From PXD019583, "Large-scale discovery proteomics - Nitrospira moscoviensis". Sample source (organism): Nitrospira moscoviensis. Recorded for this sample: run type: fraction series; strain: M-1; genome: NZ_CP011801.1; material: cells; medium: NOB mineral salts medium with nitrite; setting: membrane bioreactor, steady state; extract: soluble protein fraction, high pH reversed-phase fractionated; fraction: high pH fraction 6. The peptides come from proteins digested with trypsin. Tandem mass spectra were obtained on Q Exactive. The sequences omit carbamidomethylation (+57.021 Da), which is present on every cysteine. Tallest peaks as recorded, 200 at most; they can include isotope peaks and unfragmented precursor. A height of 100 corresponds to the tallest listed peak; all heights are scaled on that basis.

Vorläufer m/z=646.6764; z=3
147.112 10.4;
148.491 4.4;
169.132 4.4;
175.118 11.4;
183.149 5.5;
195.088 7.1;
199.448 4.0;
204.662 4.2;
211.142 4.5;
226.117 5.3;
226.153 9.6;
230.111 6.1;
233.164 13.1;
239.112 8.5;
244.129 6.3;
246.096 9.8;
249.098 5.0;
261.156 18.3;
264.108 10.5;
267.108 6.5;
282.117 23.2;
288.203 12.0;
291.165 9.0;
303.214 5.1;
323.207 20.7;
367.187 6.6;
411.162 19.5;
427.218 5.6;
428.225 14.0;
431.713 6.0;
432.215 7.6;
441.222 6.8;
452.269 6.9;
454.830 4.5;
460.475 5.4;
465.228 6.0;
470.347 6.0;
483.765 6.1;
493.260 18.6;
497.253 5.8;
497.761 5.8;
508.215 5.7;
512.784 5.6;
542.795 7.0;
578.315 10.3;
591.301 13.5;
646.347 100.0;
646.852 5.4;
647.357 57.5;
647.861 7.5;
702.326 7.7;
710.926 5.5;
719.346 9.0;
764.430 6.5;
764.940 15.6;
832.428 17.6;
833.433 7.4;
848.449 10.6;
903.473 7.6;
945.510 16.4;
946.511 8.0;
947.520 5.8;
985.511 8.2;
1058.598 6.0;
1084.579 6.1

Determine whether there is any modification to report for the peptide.
No, there is none to report.

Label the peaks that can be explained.
147.112 y1+ +K, 291.165 y3+ +GS, 428.225 y4+ +H, 719.346 y6+ +QY, 832.428 y7+ +L, 945.510 y8+ +I, 1058.598 y9+ +I, 764.430 y13++, 282.117 b3+ +GSH, 411.162 b4+ +E, 508.215 b5+ +P, 367.187 b7++ +PK, 497.253 b9++ +FI, 702.326 y6-NH3+, 264.108 b3-H2O+, 431.713 b8-H2O++, 323.207 int(PPK), 833.433 y7+ 13C, 946.511 y8+ 13C, 947.520 y8+ 13C2

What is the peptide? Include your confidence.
{"GSHEPPKFIILQYHGSK": 0.99}